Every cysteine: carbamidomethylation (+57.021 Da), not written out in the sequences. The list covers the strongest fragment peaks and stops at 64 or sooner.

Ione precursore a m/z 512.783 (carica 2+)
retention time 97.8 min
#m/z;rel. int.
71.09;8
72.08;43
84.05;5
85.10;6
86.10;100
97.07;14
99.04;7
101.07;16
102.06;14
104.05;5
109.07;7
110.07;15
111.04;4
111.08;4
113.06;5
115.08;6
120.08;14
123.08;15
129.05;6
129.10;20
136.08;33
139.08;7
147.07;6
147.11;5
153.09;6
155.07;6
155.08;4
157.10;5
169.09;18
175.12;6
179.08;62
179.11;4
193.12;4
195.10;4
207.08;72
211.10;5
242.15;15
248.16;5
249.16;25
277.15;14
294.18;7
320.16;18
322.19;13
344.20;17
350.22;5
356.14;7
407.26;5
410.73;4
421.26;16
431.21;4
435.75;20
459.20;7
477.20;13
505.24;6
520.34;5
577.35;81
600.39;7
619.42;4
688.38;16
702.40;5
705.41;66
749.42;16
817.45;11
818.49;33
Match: [+43.0058]-YLQGVVFR 99%
Modified residues: carbamylation on the N-terminus
Intensity explained: 63%
Bond coverage: 7 of 7
From protein: Zinc finger protein 462 (ZNF462, Q96JM2)
Residues: 2294-2301
Organism: Homo sapiens
Observed mass: 1023.551 Da
Peak annotations: 72.08 is imm(V) | 84.05 is imm(Q-NH3) | 86.10 is imm(L/I) | 101.07 is imm(Q) | 120.08 is imm(F) | 129.10 is internal GV-CO | 136.08 is imm(Y) | 157.10 is internal GV | 175.12 is y1 | 179.08 is a1 | 207.08 is b1 | 242.15 is internal LQ | 320.16 is b2 | 322.19 is y2 | 421.26 is y3 | 505.24 is b4 | 577.35 is y5 | 688.38 is y6-NH3 | 705.41 is y6 | 818.49 is y7

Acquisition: Sample from Homo sapiens. Recorded for this sample: strain: U2OS; treatment: hydroxyurea; time: 24 h; extract: His10-SUMO-2 conjugate purification (denaturing). Proteolysis was carried out with trypsin. MS/MS fragmentation: HCD.